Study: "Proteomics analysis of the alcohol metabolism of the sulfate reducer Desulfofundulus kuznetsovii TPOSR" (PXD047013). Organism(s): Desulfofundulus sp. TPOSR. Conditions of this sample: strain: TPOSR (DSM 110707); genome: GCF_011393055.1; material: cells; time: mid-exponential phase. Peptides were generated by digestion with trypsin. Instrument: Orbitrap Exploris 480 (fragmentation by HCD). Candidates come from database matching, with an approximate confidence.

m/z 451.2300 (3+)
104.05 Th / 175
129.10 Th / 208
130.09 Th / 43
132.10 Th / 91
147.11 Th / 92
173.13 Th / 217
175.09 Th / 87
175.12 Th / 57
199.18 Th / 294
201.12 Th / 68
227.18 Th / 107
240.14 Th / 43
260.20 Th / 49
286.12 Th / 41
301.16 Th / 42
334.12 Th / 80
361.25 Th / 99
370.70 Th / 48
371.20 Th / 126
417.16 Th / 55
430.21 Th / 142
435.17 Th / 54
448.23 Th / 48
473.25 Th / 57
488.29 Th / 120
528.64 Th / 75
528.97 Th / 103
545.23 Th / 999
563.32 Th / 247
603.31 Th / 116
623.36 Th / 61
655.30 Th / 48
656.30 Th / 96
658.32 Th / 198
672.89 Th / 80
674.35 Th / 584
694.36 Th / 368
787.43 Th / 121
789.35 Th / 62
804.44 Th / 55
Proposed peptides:
1) RGSEDIMW(ox)TIK (near certain, 99%)
Mods: oxidation on W8
Precursor error: +5.9 ppm
Matched intensity: 50%
Cleavages seen: 8 of 10
Observed mass: 1350.668 Da
Order taken from the database: R1-S3
Peak assignments: 104.05 -> immonium M; 129.10 -> y1-H2O; 130.09 -> y1-NH3; 147.11 -> y1; 260.20 -> y2; 301.16 -> b3; 334.12 -> internal-MW(ox); 361.25 -> y3; 417.16 -> internal-MW(ox)T-H2O; 430.21 -> b4; 435.17 -> internal-MW(ox)T; 545.23 -> b5; 563.32 -> y4; 658.32 -> b6; 694.36 -> y5